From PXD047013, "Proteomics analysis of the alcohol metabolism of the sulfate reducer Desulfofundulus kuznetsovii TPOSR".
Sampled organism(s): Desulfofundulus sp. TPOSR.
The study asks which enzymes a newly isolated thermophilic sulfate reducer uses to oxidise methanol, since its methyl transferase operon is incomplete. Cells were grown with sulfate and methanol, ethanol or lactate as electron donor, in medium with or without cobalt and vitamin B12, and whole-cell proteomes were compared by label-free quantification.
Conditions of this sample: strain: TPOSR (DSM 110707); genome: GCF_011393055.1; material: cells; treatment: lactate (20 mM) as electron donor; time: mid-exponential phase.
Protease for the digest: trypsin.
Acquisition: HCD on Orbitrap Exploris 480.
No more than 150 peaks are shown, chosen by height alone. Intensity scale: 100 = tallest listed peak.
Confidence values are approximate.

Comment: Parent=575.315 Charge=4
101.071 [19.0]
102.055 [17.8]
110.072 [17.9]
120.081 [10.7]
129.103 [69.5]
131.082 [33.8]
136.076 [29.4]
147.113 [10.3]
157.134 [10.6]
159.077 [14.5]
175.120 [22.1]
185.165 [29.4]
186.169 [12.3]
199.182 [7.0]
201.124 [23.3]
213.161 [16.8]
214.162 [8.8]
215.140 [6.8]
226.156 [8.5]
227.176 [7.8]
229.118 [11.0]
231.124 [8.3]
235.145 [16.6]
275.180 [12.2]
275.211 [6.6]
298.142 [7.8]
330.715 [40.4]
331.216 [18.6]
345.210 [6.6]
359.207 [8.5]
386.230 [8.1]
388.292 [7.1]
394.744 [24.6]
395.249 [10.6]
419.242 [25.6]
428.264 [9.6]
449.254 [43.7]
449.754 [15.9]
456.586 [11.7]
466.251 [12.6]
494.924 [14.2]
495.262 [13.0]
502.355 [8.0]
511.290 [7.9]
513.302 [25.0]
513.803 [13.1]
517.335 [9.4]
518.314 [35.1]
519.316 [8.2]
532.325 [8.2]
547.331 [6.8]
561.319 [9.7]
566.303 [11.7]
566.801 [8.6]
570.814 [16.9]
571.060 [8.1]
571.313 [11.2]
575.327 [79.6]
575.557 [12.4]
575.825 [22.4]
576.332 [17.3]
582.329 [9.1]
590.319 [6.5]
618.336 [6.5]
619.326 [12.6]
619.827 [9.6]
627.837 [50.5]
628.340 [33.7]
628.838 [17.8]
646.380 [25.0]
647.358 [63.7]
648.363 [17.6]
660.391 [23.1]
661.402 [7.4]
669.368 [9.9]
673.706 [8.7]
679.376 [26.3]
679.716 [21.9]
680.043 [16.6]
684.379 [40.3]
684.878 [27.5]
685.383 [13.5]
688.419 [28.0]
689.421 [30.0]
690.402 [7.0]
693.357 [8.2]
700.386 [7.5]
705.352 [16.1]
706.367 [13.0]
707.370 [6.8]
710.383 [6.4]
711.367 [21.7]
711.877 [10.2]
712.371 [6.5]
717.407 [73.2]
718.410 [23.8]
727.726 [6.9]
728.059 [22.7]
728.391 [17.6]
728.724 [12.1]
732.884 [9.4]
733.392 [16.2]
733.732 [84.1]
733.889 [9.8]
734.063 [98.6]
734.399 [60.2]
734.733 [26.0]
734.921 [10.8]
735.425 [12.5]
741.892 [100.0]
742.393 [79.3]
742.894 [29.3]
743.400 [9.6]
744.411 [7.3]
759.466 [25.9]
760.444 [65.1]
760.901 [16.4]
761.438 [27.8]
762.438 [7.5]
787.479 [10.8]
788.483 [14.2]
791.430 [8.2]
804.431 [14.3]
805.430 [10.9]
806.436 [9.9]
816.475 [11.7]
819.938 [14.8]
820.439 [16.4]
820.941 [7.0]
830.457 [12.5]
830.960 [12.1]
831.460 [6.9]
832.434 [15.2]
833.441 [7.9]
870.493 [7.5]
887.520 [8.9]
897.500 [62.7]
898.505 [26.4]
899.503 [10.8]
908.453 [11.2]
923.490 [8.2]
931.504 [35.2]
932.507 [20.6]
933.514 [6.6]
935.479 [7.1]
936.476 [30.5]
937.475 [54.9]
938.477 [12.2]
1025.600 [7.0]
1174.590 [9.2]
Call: VYRLQGVDINDKHIEVMIR
Assignment confidence: near certain, 99%
Bonds covered: 16 of 18
Protein: DNA-directed RNA polymerase subunit beta' (rpoC, A0A1M6LZ86)
Residues: 1009-1027
Neutral mass: 2297.231 Da
Residues whose order the peaks leave open: V16-I18
Peak identities: imm(Q) at 101.071, imm(E) at 102.055, imm(H) at 110.072, imm(Y) at 136.076, y1 at 175.120, internal DI-CO at 201.124, internal DI at 229.118, a2 at 235.145, b6++ at 359.207, b3 at 419.242, y7++ at 449.254, y7++ 13C at 449.754, y11+++ at 456.586, b8++ at 466.251, y8++ at 513.302, y8++ 13C at 513.803, y4 at 518.314, y4 13C at 519.316, b4 at 532.325, internal YRLQ at 561.319, y9++ at 570.814, precursor-NH3++++ at 571.060, precursor-NH3++++ 13C at 571.313, y10-NH3++ at 619.326, y10-NH3++ 13C at 619.827, y10++ at 627.837, y10++ 13C at 628.340, y10++ 13C2 at 628.838, y5 at 647.358, y5 13C at 648.363, b5 at 660.391, y17+++ at 679.376, y17+++ 13C at 679.716, y11++ at 684.379, y11++ 13C at 684.878, y11++ 13C2 at 685.383, b6-NH3 at 700.386, b6 at 717.407, b6 13C at 718.410, y12-H2O++ at 732.884, y12-H2O++ 13C at 733.392, y18+++ at 733.732, y12-H2O++ 13C2 at 733.889, y18+++ 13C at 734.063, y18+++ 13C2 at 734.399, y18+++ 13C3 at 734.733, y12++ at 741.892, y12++ 13C at 742.393, y12++ 13C2 at 742.894, y12++ 13C3 at 743.400, y6 at 760.444, b13-H2O++ at 760.901, a7 at 788.483, y13++ at 791.430, b7 at 816.475, y14++ at 819.938, y14++ 13C at 820.439, y14++ 13C2 at 820.941, y7 at 897.500, y7 13C at 898.505, y7 13C2 at 899.503, b8 at 931.504, b8 13C at 932.507, b8 13C2 at 933.514, y8 at 1025.600